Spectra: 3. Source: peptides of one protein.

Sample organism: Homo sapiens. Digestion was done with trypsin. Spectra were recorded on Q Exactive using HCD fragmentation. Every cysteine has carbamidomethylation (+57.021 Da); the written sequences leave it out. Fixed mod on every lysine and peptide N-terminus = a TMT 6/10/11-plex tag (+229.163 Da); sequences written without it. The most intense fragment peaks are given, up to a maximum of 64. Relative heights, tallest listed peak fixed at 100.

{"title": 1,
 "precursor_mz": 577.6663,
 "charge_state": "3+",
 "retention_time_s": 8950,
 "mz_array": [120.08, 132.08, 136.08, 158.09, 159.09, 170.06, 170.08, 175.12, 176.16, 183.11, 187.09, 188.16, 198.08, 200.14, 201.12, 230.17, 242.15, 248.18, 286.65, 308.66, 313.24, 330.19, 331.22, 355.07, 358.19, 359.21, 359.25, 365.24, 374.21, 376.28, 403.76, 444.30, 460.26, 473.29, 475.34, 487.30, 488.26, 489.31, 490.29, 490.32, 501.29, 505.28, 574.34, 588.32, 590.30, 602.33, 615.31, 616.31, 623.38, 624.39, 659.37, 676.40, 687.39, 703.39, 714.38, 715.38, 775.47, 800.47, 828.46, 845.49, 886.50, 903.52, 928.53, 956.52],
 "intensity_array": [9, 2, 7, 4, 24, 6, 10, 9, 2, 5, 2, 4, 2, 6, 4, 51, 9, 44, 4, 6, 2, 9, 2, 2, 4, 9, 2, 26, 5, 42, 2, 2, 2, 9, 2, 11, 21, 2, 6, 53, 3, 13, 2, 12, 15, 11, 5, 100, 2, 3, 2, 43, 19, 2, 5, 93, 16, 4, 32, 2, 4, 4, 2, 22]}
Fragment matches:
616.31 → b3
715.38 → b4
490.32 → y2
230.17 → whole tag
676.40 → y3
376.28 → y1
828.46 → b5
159.09 → Imm-W
956.52 → b6
488.26 → b2
687.39 → a4
775.47 → y4
588.32 → a3
473.29 → y2-NH3
330.19 → y3-NH3²⁺
242.15 → int. IQ
359.21 → b1
800.47 → a5
903.52 → y5
886.50 → y5-NH3
659.37 → y3-NH3
928.53 → a6
460.26 → a2
359.25 → y1-NH3
331.22 → a1
Top candidate: EEQVIQVWNK 0.99

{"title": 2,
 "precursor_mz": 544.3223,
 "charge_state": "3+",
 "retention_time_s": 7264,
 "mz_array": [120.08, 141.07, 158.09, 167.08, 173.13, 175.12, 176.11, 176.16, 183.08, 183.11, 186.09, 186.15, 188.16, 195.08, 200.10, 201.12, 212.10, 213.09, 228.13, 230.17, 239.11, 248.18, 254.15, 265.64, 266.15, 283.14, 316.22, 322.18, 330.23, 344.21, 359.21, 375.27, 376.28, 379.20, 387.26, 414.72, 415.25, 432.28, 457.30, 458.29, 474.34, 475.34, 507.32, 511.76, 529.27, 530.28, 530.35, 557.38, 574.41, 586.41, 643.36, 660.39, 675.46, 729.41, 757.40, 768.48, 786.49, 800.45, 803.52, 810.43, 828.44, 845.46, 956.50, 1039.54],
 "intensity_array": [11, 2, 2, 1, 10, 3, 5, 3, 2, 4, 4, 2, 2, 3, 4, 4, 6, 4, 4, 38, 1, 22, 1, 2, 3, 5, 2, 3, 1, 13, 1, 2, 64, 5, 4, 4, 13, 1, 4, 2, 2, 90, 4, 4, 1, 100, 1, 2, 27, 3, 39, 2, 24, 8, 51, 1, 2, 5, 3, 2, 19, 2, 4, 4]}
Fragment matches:
530.28 → b3
475.34 → y2
376.28 → y1
757.40 → b5
643.36 → b4
230.17 → whole tag
574.41 → y3
675.46 → y4
828.44 → b6
344.21 → b1
415.25 → b2
173.13 → int. TV-CO
729.41 → a5
800.45 → a6
228.13 → int. LN
956.50 → b7
201.12 → int. TV
387.26 → a2
186.09 → int. NA
1039.54 → b8-H2O
200.10 → int. AQ
183.11 → int. TV-H2O
803.52 → y5
810.43 → b6-H2O
786.49 → y5-NH3
158.09 → int. NA-CO
316.22 → a1
Top candidate: NADLNAQTVVK 0.99

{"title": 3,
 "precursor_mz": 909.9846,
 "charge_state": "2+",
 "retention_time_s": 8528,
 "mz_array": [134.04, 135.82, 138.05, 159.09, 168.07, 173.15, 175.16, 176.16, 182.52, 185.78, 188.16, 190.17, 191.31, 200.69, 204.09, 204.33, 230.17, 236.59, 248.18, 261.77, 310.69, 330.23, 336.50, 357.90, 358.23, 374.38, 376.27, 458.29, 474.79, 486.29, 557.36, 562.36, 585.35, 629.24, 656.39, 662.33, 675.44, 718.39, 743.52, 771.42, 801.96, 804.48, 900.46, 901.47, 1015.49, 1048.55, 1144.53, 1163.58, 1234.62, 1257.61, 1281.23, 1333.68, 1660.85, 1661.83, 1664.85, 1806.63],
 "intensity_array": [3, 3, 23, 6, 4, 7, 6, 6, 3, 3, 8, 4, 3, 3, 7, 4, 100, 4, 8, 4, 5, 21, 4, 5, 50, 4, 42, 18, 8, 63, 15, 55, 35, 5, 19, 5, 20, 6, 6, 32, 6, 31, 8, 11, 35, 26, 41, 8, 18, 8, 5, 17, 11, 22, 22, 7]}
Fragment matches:
230.17 → whole tag
486.29 → b2
562.36 → y2
358.23 → b1
376.27 → y1
1144.53 → b8
1015.49 → b7
585.35 → b3
771.42 → b5
804.48 → y4
1048.55 → y6
330.23 → a1
675.44 → y3
656.39 → b4
1234.62 → y8
458.29 → a2
1333.68 → y9
557.36 → a3
901.47 → precursor-NH3²⁺
900.46 → b6
1163.58 → y7
1257.61 → b9
159.09 → Imm-W
Top candidate: QQVADEDEIWK 0.99

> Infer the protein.
Protein PRRC2C (PRRC2C, Q9Y520).